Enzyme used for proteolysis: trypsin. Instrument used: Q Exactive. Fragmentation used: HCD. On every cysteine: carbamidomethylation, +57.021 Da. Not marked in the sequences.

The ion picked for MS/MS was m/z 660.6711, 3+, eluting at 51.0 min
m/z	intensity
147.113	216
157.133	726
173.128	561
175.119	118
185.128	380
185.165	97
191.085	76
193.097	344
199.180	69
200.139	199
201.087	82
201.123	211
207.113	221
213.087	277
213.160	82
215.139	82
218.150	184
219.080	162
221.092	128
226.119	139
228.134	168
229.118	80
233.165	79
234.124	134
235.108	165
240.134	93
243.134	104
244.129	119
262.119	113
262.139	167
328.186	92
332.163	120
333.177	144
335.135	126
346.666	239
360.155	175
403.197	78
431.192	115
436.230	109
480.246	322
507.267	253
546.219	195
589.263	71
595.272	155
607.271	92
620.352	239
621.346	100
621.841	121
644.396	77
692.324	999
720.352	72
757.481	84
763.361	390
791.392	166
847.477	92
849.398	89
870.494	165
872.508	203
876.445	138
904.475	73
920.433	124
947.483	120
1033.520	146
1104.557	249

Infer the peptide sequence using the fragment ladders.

Precursor m/z = 660.6711, charge = 3+, neutral mass = 1978.991 Da.

y ladder (C-terminus first), start = water + proton (19.018):
y1 147.113: +128.095 = K
y2 262.139: +115.026 = D
y3 333.177: +71.038 = A
y4 480.246: +147.069 = F
y5 595.272: +115.026 = D
y6 692.324: +97.052 = P
y7 763.361: +71.037 = A
y8 876.445: +113.084 = L/I
y9 947.483: +71.038 = A
Last y -> MH+ (whole peptide): 1032.52 = a stretch that the mass alone does not identify

b ions: N-terminus first, starting mass one proton (1.007):
b2 185.128: +184.121 = a gap consistent with A + L/I
b(n) 791.392: +606.264 = a stretch that the mass alone does not identify
b(n) 904.475: +113.083 = L/I
b(n) 1033.520: +129.045 = E
b(n) 1104.557: +71.037 = A

These singly charged ions give only part of the sequence: {184.121}{606.264}LEALAPDFADK. Leu and Ile weigh the same, so both are written L.

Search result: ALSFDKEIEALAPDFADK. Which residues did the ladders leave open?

184.121: AL, 184.121 by calculation
606.264: SFDKE, 606.265 by calculation
Peptide mass: 1978.989 Da (calculated).

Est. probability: 99%
Annotated peaks: y6 at 692.324 | a2 at 157.133 | internal-LS-28 at 173.128 | y7 at 763.361 | b2 at 185.128 | y4 at 480.246 | internal-PD at 213.087 | b10 at 1104.557 | y6(2+) at 346.666 | internal-SF-28 at 207.113 | y1 at 147.113 | internal-LS at 201.123 | internal-PDFAD at 546.219 | internal-PDF at 360.155 | y2 at 262.139 | b7 at 791.392 | internal-SF at 235.108 | y5 at 595.272 | b9 at 1033.520 | y3 at 333.177 | y8 at 876.445 | y9 at 947.483 | y2-18 at 244.129 | internal-APDF at 431.192 | internal-EI at 243.134 | internal-EI-28 at 215.139 | internal-EA at 201.087 | b8 at 904.475